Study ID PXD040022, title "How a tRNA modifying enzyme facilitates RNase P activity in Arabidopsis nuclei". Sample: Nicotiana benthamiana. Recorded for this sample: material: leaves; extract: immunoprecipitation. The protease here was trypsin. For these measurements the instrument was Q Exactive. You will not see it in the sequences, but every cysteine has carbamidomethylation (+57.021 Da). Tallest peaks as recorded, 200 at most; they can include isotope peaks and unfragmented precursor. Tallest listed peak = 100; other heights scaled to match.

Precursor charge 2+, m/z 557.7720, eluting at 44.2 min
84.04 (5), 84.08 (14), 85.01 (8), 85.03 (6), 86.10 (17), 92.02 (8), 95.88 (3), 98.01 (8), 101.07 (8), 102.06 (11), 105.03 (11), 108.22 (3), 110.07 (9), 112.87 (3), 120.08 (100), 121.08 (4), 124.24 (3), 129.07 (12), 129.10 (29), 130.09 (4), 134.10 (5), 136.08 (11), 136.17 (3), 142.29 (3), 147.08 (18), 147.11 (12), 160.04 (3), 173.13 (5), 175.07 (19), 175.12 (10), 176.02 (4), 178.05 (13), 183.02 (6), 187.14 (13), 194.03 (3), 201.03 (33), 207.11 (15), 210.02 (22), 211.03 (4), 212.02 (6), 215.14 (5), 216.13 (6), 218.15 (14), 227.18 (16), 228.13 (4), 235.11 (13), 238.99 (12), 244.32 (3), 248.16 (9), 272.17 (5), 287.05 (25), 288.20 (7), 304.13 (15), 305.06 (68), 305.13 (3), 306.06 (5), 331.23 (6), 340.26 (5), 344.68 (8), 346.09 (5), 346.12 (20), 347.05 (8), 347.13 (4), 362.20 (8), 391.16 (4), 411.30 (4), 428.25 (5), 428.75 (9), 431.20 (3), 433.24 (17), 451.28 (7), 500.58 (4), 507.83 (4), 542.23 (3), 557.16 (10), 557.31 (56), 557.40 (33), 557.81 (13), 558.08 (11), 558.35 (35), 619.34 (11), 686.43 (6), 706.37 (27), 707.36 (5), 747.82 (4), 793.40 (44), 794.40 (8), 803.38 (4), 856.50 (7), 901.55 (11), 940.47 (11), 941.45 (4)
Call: SSFSSSVANTK
Confidence: confident
PTMs: none; Calculated monoisotopic mass: 1113.5302 Da; Error: -0.7 ppm; Bond coverage: 8 of 10; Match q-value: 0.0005; Order not shown by the fragments: S6-V7
Peak assignments: 120.08: Imm-F | 793.40: y8+ | 129.10: y1-H2O+ | 706.37: y7+ | 175.07: b2+ | 147.08: a2+ | 433.24: y4+ | 304.13: b3-H2O+ | 84.08: Imm-K-NH3 | 147.11: y1+ | 940.47: y9+ | 619.34: y6+ | 248.16: y2+ | 362.20: y3+ | 344.68: y7-H2O++ | 391.16: b4-H2O+ | 121.08: Imm-F isotope | 130.09: y1-NH3+ | 305.13: b3-H2O+ isotope